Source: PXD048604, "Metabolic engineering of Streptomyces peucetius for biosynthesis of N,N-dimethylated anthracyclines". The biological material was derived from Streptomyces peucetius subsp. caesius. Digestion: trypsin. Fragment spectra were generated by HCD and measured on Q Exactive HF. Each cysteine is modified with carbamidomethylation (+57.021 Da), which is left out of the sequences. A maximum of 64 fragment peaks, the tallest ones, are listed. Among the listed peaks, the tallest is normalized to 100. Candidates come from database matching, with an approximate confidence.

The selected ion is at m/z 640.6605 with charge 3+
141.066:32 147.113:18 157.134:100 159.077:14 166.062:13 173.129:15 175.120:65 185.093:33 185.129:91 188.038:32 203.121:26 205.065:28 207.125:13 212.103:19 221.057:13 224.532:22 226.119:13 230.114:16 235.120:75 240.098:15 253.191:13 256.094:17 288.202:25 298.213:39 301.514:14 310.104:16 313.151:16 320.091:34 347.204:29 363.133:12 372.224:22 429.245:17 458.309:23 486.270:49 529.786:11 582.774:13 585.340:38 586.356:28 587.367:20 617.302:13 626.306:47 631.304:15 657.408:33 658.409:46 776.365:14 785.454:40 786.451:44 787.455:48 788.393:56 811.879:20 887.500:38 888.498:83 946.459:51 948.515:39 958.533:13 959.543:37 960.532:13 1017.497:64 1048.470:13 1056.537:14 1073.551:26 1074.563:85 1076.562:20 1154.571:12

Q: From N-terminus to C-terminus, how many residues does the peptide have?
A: 21 residues.

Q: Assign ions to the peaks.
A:
m/z 175.120: y1
m/z 347.204: y3
m/z 788.393: y8
m/z 946.459: y10
m/z 1017.497: y11
m/z 1154.571: y12
m/z 626.306: y13++
m/z 776.365: y17++
m/z 811.879: y18++
m/z 185.129: b2
m/z 298.213: b3
m/z 617.302: y13-H2O++
m/z 157.134: a2
m/z 212.103: int. AGT-H2O
m/z 230.114: int. AGT

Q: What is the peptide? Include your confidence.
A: ALLAGGADPHAGTPSAADTAR
Match probability: 0.99
Looks chimeric with: GM[Oxidation]DATEAQAVLR [z=2] - b2 205.065, y2 288.202, b3 320.091, y4 458.309, y6 657.408, y7 786.451, y8 887.500, y9 958.533